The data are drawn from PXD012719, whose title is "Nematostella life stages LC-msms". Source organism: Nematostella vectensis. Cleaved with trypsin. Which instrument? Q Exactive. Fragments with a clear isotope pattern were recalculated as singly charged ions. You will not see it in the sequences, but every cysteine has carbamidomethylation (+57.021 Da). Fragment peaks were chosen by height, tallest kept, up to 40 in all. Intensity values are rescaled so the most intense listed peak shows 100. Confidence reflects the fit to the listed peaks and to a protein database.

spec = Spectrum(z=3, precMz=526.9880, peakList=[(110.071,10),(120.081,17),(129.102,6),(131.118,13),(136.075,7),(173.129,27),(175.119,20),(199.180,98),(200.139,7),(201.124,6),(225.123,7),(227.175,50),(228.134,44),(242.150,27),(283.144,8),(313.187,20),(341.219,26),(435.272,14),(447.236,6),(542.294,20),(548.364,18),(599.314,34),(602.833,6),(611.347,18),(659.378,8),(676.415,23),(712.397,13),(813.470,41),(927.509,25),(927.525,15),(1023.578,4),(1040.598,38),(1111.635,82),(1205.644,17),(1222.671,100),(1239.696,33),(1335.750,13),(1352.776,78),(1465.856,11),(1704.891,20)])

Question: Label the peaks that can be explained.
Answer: y10-17 1222.671, a2 199.180, y9 1111.635, y11 1352.776, b2 227.175, int LN 228.134, y6 813.470, y8 1040.598, y10 1239.696, int IQ 242.150, y7 927.509, y5 676.415, y1 175.119, int IQA 313.187, y4 548.364, F immonium 120.081, y3 435.272, y11-17 1335.750, y12 1465.856, H immonium 110.071, y5-17 659.378, int LN-28 200.139, y8-17 1023.578

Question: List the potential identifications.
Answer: LLIQALNHQLFIR (very strong, 99%)

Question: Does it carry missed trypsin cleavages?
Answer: None present.

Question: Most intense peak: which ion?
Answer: m/z 1222.671 is identified as y10-17, representing the last 10 residues (QALNHQLFIR), charge 1+ after loss of ammonia.